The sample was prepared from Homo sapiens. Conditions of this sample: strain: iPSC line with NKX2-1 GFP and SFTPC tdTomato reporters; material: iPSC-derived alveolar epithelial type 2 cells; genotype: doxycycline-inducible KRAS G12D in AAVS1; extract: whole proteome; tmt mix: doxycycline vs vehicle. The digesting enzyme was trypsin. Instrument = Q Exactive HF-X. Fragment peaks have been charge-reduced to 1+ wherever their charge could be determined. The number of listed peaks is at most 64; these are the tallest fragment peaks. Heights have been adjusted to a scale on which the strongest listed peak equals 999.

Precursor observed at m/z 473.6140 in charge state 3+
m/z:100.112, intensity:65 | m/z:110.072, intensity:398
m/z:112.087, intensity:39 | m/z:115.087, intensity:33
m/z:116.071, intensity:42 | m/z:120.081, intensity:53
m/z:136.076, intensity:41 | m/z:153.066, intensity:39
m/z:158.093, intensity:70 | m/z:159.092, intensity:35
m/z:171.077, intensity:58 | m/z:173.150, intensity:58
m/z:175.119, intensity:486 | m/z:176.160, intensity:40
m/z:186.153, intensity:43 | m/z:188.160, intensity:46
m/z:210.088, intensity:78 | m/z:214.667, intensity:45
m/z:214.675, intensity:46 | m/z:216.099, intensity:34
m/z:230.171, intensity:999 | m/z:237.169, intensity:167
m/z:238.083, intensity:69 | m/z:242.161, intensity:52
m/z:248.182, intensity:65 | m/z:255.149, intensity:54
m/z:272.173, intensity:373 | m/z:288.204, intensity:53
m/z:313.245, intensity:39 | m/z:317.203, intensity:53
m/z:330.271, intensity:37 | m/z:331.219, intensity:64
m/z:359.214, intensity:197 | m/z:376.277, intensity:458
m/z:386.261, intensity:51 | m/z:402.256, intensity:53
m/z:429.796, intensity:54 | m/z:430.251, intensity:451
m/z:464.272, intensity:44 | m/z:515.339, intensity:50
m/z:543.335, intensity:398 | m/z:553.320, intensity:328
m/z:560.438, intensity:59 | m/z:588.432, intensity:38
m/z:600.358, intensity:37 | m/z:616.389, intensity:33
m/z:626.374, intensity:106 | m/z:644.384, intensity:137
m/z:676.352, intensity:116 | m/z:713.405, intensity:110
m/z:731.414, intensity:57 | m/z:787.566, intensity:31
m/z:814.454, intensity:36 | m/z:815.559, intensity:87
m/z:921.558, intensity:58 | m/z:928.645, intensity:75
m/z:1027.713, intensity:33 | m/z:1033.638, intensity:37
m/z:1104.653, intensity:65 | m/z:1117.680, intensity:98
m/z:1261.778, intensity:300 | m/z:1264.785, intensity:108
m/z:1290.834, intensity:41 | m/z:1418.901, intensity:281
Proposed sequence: (tmt)-EALTSTNPK(tmt) (0.99)
Formula: C56[13C]8H109N13[15N]2O20
Error: +1.4 ppm
Bonds covered: 7 of 8
Observed mass: 1417.820 Da
Order taken from the database: T6-N7
Annotated peaks:
m/z:100.112, intensity:65, ann:none | m/z:110.072, intensity:398, ann:none
m/z:112.087, intensity:39, ann:none | m/z:115.087, intensity:33, ann:none
m/z:116.071, intensity:42, ann:none | m/z:120.081, intensity:53, ann:none
m/z:136.076, intensity:41, ann:none | m/z:153.066, intensity:39, ann:none
m/z:158.093, intensity:70, ann:none | m/z:159.092, intensity:35, ann:none
m/z:171.077, intensity:58, ann:none | m/z:173.150, intensity:58, ann:none
m/z:175.119, intensity:486, ann:none | m/z:176.160, intensity:40, ann:none
m/z:186.153, intensity:43, ann:none | m/z:188.160, intensity:46, ann:none
m/z:210.088, intensity:78, ann:none | m/z:214.667, intensity:45, ann:none
m/z:214.675, intensity:46, ann:none | m/z:216.099, intensity:34, ann:none
m/z:230.171, intensity:999, ann:whole tag | m/z:237.169, intensity:167, ann:y2++
m/z:238.083, intensity:69, ann:none | m/z:242.161, intensity:52, ann:none
m/z:248.182, intensity:65, ann:none | m/z:255.149, intensity:54, ann:none
m/z:272.173, intensity:373, ann:none | m/z:288.204, intensity:53, ann:none
m/z:313.245, intensity:39, ann:none | m/z:317.203, intensity:53, ann:none
m/z:330.271, intensity:37, ann:none | m/z:331.219, intensity:64, ann:a1
m/z:359.214, intensity:197, ann:b1 | m/z:376.277, intensity:458, ann:y1
m/z:386.261, intensity:51, ann:none | m/z:402.256, intensity:53, ann:a2
m/z:429.796, intensity:54, ann:none | m/z:430.251, intensity:451, ann:b2
m/z:464.272, intensity:44, ann:none | m/z:515.339, intensity:50, ann:a3
m/z:543.335, intensity:398, ann:b3 | m/z:553.320, intensity:328, ann:none
m/z:560.438, intensity:59, ann:none | m/z:588.432, intensity:38, ann:none
m/z:600.358, intensity:37, ann:none | m/z:616.389, intensity:33, ann:a4
m/z:626.374, intensity:106, ann:b4-H2O | m/z:644.384, intensity:137, ann:b4
m/z:676.352, intensity:116, ann:none | m/z:713.405, intensity:110, ann:b5-H2O
m/z:731.414, intensity:57, ann:b5 | m/z:787.566, intensity:31, ann:none
m/z:814.454, intensity:36, ann:b6-H2O | m/z:815.559, intensity:87, ann:none
m/z:921.558, intensity:58, ann:none | m/z:928.645, intensity:75, ann:none
m/z:1027.713, intensity:33, ann:none | m/z:1033.638, intensity:37, ann:none
m/z:1104.653, intensity:65, ann:none | m/z:1117.680, intensity:98, ann:none
m/z:1261.778, intensity:300, ann:none | m/z:1264.785, intensity:108, ann:none
m/z:1290.834, intensity:41, ann:none | m/z:1418.901, intensity:281, ann:none